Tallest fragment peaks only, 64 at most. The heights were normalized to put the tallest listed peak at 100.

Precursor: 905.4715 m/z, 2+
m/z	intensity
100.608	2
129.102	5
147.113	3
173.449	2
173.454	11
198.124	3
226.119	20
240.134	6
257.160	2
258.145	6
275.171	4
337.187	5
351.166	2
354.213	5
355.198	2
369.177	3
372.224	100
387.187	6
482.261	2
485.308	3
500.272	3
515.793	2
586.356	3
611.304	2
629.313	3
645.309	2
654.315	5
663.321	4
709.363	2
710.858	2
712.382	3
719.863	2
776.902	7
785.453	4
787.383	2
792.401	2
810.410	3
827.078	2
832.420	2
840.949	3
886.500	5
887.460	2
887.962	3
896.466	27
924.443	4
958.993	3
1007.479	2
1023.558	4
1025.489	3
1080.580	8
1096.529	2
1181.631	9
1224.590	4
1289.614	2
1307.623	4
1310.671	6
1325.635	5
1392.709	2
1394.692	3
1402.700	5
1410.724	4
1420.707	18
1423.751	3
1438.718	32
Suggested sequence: EKELETGHTAQTIPQK 0.99
Molecular formula: C77H128N22O28
Explained intensity: 87%
Bond coverage: 15 of 15
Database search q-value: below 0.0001
Protein match: Translation initiation factor IF-2 (infB, A0AA86AJJ8)
Interpreted peaks:
* 129.102 = y1-H2O
* 147.113 = y1
* 198.124 = int PQ-CO
* 226.119 = int PQ
* 240.134 = b2-H2O
* 257.160 = y2-H2O
* 258.145 = b2
* 275.171 = y2
* 354.213 = y3-H2O
* 355.198 = y3-NH3
* 369.177 = b3-H2O
* 372.224 = y3
* 387.187 = b3
* 482.261 = b4-H2O
* 485.308 = y4
* 500.272 = b4
* 586.356 = y5
* 611.304 = b5-H2O
* 629.313 = b5
* 654.315 = b12-H2O²⁺
* 663.321 = b12²⁺
* 710.858 = b13-H2O²⁺
* 712.382 = y13²⁺
* 719.863 = b13²⁺
* 776.902 = y14²⁺
* 785.453 = y7
* 787.383 = b7
* 832.420 = b15²⁺
* 840.949 = y15²⁺
* 886.500 = y8
* 896.466 = p-H2O²⁺
* 924.443 = b8
* 1007.479 = b9-H2O
* 1023.558 = y9
* 1025.489 = b9
* 1080.580 = y10
* 1096.529 = b10
* 1181.631 = y11
* 1224.590 = b11
* 1307.623 = b12-H2O
* 1310.671 = y12
* 1325.635 = b12
* 1410.724 = a13
* 1420.707 = b13-H2O
* 1423.751 = y13
* 1438.718 = b13

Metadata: The study covers Sulfurospirillum multivorans and Sulfurospirillum cavolei NBRC 109482. Experimental condition: material: cells; extract: crude extract, short SDS gel cleanup. Proteolysis was carried out with trypsin. Mass spectrometer Orbitrap Fusion, fragmentation HCD.